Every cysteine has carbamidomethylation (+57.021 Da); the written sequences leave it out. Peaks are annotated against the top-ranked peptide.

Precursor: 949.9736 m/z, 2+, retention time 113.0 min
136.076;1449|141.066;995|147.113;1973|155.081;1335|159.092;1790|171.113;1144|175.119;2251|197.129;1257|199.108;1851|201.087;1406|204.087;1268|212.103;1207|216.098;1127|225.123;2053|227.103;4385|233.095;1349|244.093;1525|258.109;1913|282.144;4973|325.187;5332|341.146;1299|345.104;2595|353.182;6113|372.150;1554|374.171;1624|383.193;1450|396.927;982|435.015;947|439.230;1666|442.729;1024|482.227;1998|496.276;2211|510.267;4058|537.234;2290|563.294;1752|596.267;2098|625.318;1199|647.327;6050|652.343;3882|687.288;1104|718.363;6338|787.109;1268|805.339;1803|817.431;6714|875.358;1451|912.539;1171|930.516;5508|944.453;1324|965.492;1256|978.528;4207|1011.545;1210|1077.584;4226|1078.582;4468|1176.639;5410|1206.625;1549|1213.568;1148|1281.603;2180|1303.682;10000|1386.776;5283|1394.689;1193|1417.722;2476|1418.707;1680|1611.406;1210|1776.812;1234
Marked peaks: 1303.682: y11 | 817.431: y7 | 718.363: y6 | 353.182: b4 | 647.327: y5 | 930.516: y8 | 325.187: a4 | 282.144: b3 | 1078.582: y9 13C | 227.103: PE internal | 1077.584: y9 | 510.267: y4 | 652.343: y11++ | 1417.722: y12 | 175.119: y1 | 596.267: b6 | 225.123: b2 | 482.227: b5 | 258.109: GAE internal | 199.108: PE-CO internal | 805.339: b8-NH3 | 439.230: y3 | 374.171: PEF internal | 372.150: GAEN internal | 1206.625: y10 | 244.093: EN internal | 136.076: immonium Y | 201.087: AE internal | 341.146: ENP internal | 197.129: a2 | 212.103: NP internal | 171.113: IG internal | 216.098: EN-CO internal
Peptide matches:
* (-17.03)-QIGAENPEFLVAHAYTR, probability 0.99
Modifications: cyclisation to pyroglutamate on the N-terminus
Calculated mass: 1897.9323 Da
Matched intensity: 65%
Bond coverage: 14 of 16
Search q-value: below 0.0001
Protein match: Heme oxygenase (LOC127354161, A1YVV0)
Species: Dicentrarchus labrax
Order not fixed by the main ion series: Q1-I2, Y15-T16

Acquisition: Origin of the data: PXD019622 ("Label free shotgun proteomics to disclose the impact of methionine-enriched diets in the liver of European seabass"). The sample under study is from Dicentrarchus labrax. The peptides result from digestion with trypsin. Acquisition was done on Q Exactive.